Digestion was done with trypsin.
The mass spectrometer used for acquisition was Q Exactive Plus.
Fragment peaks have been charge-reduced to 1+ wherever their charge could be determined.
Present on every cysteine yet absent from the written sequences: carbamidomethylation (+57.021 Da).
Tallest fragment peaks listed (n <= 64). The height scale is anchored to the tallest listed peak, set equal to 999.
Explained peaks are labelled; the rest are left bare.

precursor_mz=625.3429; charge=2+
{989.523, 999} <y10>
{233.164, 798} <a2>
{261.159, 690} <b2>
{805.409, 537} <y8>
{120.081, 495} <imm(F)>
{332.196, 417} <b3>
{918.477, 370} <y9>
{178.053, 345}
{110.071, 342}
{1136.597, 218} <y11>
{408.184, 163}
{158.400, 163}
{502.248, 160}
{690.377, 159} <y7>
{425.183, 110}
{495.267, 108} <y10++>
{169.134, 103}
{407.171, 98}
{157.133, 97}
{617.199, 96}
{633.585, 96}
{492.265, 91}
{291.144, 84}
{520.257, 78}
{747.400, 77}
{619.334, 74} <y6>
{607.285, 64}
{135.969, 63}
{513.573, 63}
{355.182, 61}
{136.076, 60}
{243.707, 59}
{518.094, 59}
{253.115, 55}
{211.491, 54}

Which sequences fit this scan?
LFALDAASGKEK (prob. 99%)

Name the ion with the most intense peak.
m/z 989.523 = y10; the last 10 residues (ALDAASGKEK), charge 1+.

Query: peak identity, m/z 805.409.
m/z 805.409 is y8: the last 8 residues (DAASGKEK), charge 1+.